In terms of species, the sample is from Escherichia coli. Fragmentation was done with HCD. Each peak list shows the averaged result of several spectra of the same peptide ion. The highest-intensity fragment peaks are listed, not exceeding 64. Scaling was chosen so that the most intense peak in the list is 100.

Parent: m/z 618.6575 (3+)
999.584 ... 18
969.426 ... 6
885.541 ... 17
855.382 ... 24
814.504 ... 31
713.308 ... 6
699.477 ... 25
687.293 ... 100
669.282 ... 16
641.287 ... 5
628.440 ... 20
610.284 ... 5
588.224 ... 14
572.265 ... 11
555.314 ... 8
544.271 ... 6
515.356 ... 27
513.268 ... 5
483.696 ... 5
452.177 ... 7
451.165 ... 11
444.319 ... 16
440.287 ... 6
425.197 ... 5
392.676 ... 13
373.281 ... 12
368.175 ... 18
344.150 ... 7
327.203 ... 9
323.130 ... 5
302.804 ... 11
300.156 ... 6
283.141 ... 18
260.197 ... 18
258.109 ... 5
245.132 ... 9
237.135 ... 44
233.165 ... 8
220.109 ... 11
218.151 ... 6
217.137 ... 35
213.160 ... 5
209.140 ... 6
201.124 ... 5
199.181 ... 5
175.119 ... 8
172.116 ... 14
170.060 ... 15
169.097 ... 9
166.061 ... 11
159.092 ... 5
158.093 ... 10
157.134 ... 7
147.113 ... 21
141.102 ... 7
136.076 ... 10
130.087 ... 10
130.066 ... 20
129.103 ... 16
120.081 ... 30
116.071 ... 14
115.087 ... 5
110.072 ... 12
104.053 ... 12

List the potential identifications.
VHMGFDPANADALAALLK (firm)

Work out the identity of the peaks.
147.11 [y1+]; 260.20 [y2+]; 373.28 [y3+]; 444.32 [y4+]; 515.36 [y5+]; 628.44 [y6+]; 699.48 [y7+]; 814.50 [y8+]; 885.54 [y9+]; 999.58 [y10+]; 237.14 [b2+]; 368.18 [b3+]; 425.20 [b4+]; 572.27 [b5+]; 687.29 [b6+]; 344.15 [b6++]; 392.68 [b7++]; 855.38 [b8+]; 969.43 [b9+]; 129.10 [y1-H2O+]; 130.09 [y1-NH3+]; 669.28 [b6-H2O+]; 209.14 [a2+]; 544.27 [a5+]; 141.10 [int PA-CO]; 169.10 [int PA]; 258.11 [int ADA]; 283.14 [int PAN]; 300.16 [int DAL]; 327.20 [int ALAA]; 451.17 [int MGFD]; 104.05 [M immonium]; 110.07 [H immonium]; 120.08 [F immonium]

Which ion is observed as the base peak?
You are looking at b6+ at m/z 687.293, which corresponds to the first 6 residues (VHMGFD), charge 1+.

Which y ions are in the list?
y1, y2, y3, y4, y5, y6, y7, y8, y9 and y10.

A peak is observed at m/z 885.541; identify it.
m/z: 885.541 | Ion: y9+ | Description: the last 9 residues (ADALAALLK), charge 1+